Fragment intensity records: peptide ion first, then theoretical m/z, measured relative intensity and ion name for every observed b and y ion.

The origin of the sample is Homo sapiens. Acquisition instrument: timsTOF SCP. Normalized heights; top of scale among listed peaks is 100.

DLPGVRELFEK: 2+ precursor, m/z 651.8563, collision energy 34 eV
picco 276.155: 77 [y2]
picco 383.193: 100 [b4]
picco 423.224: 37 [y3]
picco 767.405: 58 [b7]
picco 880.489: 40 [b8]
picco 977.541: 65 [y8]
picco 1027.557: 16 [b9]

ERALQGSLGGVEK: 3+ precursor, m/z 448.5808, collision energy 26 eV
picco 276.155: 51 [y2]
picco 357.188: 56 [b3]
picco 375.224: 50 [y3]
picco 432.245: 56 [y4]
picco 456.749: 51 [b9²⁺]
picco 470.272: 42 [b4]
picco 489.267: 66 [y5]
picco 598.331: 65 [b5]
picco 602.351: 35 [y6]
picco 689.383: 52 [y7]
picco 742.384: 100 [b7]
picco 746.404: 43 [y8]

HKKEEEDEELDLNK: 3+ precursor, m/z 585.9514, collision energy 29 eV
picco 374.240: 39 [y3]
picco 602.351: 44 [y5]
picco 652.341: 54 [b5]
picco 691.807: 99 [b11²⁺]
picco 731.393: 8 [y6]
picco 860.436: 86 [y7]
picco 896.411: 64 [b7]
picco 975.463: 100 [y8]

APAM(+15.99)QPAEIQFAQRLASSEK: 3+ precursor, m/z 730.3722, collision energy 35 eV
picco 240.134: 100 [b3]
picco 276.155: 60 [y2]
picco 363.187: 41 [y3]
picco 387.170: 34 [b4]
picco 450.219: 72 [y4]
picco 515.228: 78 [b5]
picco 521.257: 66 [y5]
picco 568.807: 72 [y10²⁺]
picco 683.318: 57 [b7]
picco 689.378: 42 [y12²⁺]
picco 753.899: 35 [y13²⁺]
picco 789.418: 61 [y14²⁺]
picco 790.442: 68 [y7]
picco 837.944: 69 [y15²⁺]
picco 870.448: 63 [b16²⁺]
picco 901.973: 71 [y16²⁺]
picco 1059.536: 59 [y19²⁺]

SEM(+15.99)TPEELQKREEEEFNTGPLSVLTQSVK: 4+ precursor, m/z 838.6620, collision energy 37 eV
picco 217.082: 45 [b2]
picco 333.213: 48 [y3]
picco 431.256: 66 [y8²⁺]
picco 461.272: 38 [y4]
picco 465.165: 16 [b4]
picco 536.324: 45 [y10²⁺]
picco 562.320: 47 [y5]
picco 564.835: 100 [y11²⁺]
picco 615.359: 46 [y12²⁺]
picco 675.404: 68 [y6]
picco 774.472: 26 [y7]
picco 861.504: 50 [y8]
picco 931.410: 21 [b15²⁺]
picco 974.588: 24 [y9]
picco 1004.944: 52 [b16²⁺]
picco 1061.965: 30 [b17²⁺]
picco 1071.641: 10 [y10]
picco 1112.489: 22 [b18²⁺]
picco 1128.662: 20 [y11]
picco 1141.000: 30 [b19²⁺]
picco 1246.068: 36 [b21²⁺]

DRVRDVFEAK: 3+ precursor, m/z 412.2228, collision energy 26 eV
picco 321.670: 43 [b5²⁺]
picco 347.193: 17 [y3]
picco 371.204: 23 [b3]
picco 432.732: 24 [y7²⁺]
picco 444.738: 66 [b7²⁺]
picco 482.267: 28 [y8²⁺]
picco 494.261: 14 [y4]
picco 509.259: 100 [b8²⁺]
picco 544.778: 30 [b9²⁺]
picco 560.317: 7 [y9²⁺]
picco 642.332: 12 [b5]
picco 708.356: 11 [y6]
picco 1017.511: 18 [b8]

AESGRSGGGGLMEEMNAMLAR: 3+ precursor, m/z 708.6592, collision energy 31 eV
picco 359.240: 25 [y3]
picco 490.281: 39 [y4]
picco 561.318: 49 [y5]
picco 588.274: 40 [b6]
picco 595.267: 48 [b13²⁺]
picco 659.788: 82 [b14²⁺]
picco 675.361: 37 [y6]
picco 725.308: 100 [b15²⁺]
picco 806.401: 43 [y7]
picco 883.369: 44 [b18²⁺]
picco 929.444: 17 [b11]
picco 935.444: 34 [y8]
picco 962.445: 25 [y19²⁺]
picco 1064.486: 33 [y9]

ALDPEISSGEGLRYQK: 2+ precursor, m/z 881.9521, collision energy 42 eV
picco 300.155: 73 [b3]
picco 526.251: 54 [b5]
picco 594.336: 44 [y4]
picco 639.335: 100 [b6]
picco 726.367: 40 [b7]
picco 764.441: 8 [y6]
picco 870.420: 68 [b9]
picco 893.484: 35 [y7]
picco 999.463: 57 [b10]
picco 1037.537: 69 [y9]
picco 1124.569: 45 [y10]

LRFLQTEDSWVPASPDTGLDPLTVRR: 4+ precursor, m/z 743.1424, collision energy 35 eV
picco 417.261: 80 [b3]
picco 531.336: 8 [y4]
picco 658.404: 95 [b5]
picco 713.886: 100 [y13²⁺]
picco 741.473: 44 [y6]
picco 797.931: 93 [y15²⁺]
picco 847.465: 65 [y16²⁺]
picco 888.494: 63 [b7]
picco 969.584: 94 [y8]
picco 1000.989: 66 [b18²⁺]
picco 1041.534: 82 [y19²⁺]
picco 1276.632: 83 [b10]

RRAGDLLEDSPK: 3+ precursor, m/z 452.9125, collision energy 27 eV
picco 244.166: 51 [y2]
picco 278.651: 51 [b5²⁺]
picco 331.198: 70 [y3]
picco 391.735: 60 [b7²⁺]
picco 446.225: 36 [y4]
picco 456.257: 76 [b8²⁺]
picco 487.245: 57 [y9²⁺]
picco 513.770: 100 [b9²⁺]
picco 557.286: 67 [b10²⁺]
picco 669.379: 37 [b6]
picco 688.351: 23 [y6]
picco 801.435: 33 [y7]
picco 911.506: 25 [b8]

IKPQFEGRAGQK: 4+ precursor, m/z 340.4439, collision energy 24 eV
picco 373.201: 100 [y7²⁺]
picco 467.298: 33 [b4]
picco 559.291: 84 [y10²⁺]
picco 616.353: 53 [y6]
picco 745.395: 37 [y7]
picco 1020.522: 36 [y9]